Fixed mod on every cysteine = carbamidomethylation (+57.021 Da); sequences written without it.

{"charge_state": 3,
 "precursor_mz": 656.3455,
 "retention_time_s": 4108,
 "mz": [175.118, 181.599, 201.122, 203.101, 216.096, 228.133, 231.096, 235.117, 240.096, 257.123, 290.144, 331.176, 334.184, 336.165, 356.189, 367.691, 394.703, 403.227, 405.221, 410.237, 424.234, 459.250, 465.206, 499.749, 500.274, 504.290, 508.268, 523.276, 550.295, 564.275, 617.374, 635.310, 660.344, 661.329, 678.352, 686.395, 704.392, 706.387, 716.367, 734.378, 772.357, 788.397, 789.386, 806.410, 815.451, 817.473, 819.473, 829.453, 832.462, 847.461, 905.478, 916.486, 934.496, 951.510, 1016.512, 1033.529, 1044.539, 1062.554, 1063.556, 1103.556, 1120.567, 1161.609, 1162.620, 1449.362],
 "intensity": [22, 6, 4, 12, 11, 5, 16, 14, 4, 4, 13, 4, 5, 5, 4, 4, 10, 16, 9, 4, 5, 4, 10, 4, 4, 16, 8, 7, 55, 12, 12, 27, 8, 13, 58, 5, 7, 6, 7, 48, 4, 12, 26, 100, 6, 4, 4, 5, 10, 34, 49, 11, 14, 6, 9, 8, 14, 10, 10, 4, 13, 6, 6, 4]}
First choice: TEPHVAVLSQVQQFLDR
How sure: 0.99
PTMs: none
Elemental formula: C87H139N25O27
Error: -6.4 ppm
Stretches of unproven order: T1-E2, P3-H4
Peak annotations: y1 175.12, internal LS 201.12, a2 203.10, internal SQ 216.10, internal QV 228.13, b2 231.10, internal PH 235.12, internal QQ 257.12, y2 290.14, internal PHV 334.18, internal QVQ 356.19, b7^2 367.69, y6-18^2 394.70, y3 403.23, internal PHVA 405.22, b8^2 424.23, b4 465.21, internal PHVAV 504.29, y8-18^2 508.27, y4 550.30, b5 564.28, internal PHVAVL 617.37, b6 635.31, y5-18 660.34, y5-17 661.33, y5 678.35, a7 706.39, b7-18 716.37, b7 734.38, y6-18 788.40, y6-17 789.39, y6 806.41, a8 819.47, b8-18 829.45, b8 847.46, y7 905.48, b9-18 916.49, b9 934.50, y8-17 1016.51, y8 1033.53, b10-18 1044.54, b10 1062.55, b10+i 1063.56, y9 1120.57, b11 1161.61, b11+i 1162.62

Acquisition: The protease here was trypsin. The mass spectrometer used was Orbitrap Fusion Lumos, with HCD as the fragmentation method.